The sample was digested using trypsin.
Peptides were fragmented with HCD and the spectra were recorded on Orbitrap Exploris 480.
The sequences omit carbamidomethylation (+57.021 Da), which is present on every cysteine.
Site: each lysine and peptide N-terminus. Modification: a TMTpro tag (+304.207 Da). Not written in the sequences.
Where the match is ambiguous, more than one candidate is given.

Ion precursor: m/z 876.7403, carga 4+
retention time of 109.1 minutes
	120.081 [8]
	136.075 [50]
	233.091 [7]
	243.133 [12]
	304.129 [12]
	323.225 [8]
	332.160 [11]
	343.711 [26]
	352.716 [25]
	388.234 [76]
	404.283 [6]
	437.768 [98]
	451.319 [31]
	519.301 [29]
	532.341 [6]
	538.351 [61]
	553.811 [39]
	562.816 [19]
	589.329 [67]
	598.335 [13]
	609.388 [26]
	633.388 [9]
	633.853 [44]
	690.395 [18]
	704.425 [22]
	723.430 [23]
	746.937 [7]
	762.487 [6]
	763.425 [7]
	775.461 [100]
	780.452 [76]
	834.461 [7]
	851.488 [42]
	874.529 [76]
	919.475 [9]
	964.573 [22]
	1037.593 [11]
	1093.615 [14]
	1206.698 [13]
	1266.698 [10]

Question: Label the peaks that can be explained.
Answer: 451.319 = y1, 538.351 = y2, 609.388 = y3, 723.430 = y4, 780.452 = y5, 851.488 = y6, 964.573 = y7, 1093.615 = y8, 1206.698 = y9, 404.283 = b1, 532.341 = b3, 633.388 = b4, 704.425 = b5, 775.461 = b6, 874.529 = b7, 1037.593 = b8, 1266.698 = b11, 763.425 = y5-NH3, 834.461 = y6-NH3, 243.133 = int LE, 136.075 = immonium Y

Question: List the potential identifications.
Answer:
1. VGATAAVYSAAILEYLTAEVLELAGNASK, confident

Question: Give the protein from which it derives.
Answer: Histone H2A.Z (H2AZ1, P0C0S5), residues 47 to 75 (not unique: other genes encoding it, 1).